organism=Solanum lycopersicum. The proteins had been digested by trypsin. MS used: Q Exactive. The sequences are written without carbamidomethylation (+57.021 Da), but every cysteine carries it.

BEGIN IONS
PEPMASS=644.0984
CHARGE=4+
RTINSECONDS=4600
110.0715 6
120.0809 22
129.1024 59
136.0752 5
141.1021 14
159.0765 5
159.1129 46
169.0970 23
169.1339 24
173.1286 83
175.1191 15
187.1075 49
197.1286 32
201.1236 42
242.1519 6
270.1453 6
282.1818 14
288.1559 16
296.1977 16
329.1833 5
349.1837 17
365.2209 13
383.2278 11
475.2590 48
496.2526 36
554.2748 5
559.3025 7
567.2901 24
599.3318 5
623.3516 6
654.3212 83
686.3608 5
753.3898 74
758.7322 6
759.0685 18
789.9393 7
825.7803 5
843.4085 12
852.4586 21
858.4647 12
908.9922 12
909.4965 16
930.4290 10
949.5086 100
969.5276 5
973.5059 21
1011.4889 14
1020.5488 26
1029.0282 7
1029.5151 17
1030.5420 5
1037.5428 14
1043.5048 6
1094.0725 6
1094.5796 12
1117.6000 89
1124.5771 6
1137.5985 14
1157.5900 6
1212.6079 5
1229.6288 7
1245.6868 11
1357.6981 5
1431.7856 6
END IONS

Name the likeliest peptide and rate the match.
1. VSISLQETHFSVKPAPVVSAFSSR [99%]

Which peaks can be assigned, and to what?
- immonium H, 110.0715
- immonium F, 120.0809
- internal SA, 159.0765
- a2, 159.1129
- b2-H2O, 169.0970
- internal PV-CO, 169.1339
- internal SI-CO, 173.1286
- y1, 175.1191
- b2, 187.1075
- internal PV, 197.1286
- internal SI, 201.1236
- internal LQ, 242.1519
- internal SIS-H2O, 270.1453
- b3-H2O, 282.1818
- internal SIS, 288.1559
- internal PVV, 296.1977
- internal SLQ, 329.1833
- y3, 349.1837
- internal PAPV, 365.2209
- internal PVVS, 383.2278
- y9 2+, 475.2590
- y4, 496.2526
- y11 2+, 559.3025
- y5, 567.2901
- y12 2+, 623.3516
- y6, 654.3212
- y7, 753.3898
- y21 3+, 758.7322
- y15 2+, 789.9393
- y8, 852.4586
- b8, 858.4647
- y17 2+, 908.9922
- y17 2+ isotope, 909.4965
- y9, 949.5086
- y18 2+, 973.5059
- y10, 1020.5488
- y19-NH3 2+, 1029.0282
- y19 2+, 1037.5428
- y20 2+, 1094.0725
- y20 2+ isotope, 1094.5796
- y11, 1117.6000
- b10-H2O, 1124.5771
- y21 2+, 1137.5985
- b11, 1229.6288
- y12, 1245.6868
- y14, 1431.7856

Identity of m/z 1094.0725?
m/z 1094.0725, ion y20 2+, the last 20 residues (LQETHFSVKPAPVVSAFSSR), charge 2+.

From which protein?
Subtilisin-like protease (A0A3Q7JGF7), residues 433 to 456.

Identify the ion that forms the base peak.
The peak at m/z 949.5086 is assigned to y9, which represents the last 9 residues (PVVSAFSSR), charge 1+.

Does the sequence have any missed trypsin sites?
The peptide contains none.